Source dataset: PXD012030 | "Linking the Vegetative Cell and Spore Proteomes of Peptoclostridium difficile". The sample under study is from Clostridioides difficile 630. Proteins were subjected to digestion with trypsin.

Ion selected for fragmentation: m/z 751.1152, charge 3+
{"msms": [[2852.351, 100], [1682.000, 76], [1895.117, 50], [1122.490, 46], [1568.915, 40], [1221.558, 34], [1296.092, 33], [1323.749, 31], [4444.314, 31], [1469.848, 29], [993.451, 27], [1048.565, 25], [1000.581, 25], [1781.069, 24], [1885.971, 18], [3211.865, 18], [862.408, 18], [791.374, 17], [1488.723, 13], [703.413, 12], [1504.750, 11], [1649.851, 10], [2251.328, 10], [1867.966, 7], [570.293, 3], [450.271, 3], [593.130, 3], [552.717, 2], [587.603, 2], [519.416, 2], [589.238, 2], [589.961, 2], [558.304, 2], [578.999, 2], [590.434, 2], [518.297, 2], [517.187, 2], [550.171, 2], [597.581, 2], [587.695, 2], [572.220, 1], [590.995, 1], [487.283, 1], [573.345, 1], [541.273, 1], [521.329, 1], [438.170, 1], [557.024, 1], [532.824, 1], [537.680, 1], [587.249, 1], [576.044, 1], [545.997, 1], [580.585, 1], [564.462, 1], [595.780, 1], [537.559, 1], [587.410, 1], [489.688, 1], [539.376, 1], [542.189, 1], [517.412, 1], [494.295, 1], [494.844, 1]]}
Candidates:
#1 LDKNVLVALREPSLGPVFGVK, probability 90%
Modified residues: none
Chemical formula: C104H175N27O28
Precursor mass error: +6.1 ppm
Taxon: Clostridioides difficile
Precursor neutral mass: 2250.324 Da
Residues whose order the peaks leave open: L1-K3, A8-E11, P12-L14, G15-V17, F18-K21
Explained peaks: y4 (450.271) | y7 (703.413) | y10 (1000.581) | y14 (1469.848) | y15 (1568.915) | y16 (1682.000) | y17 (1781.069) | y18 (1895.117) | p (2251.328)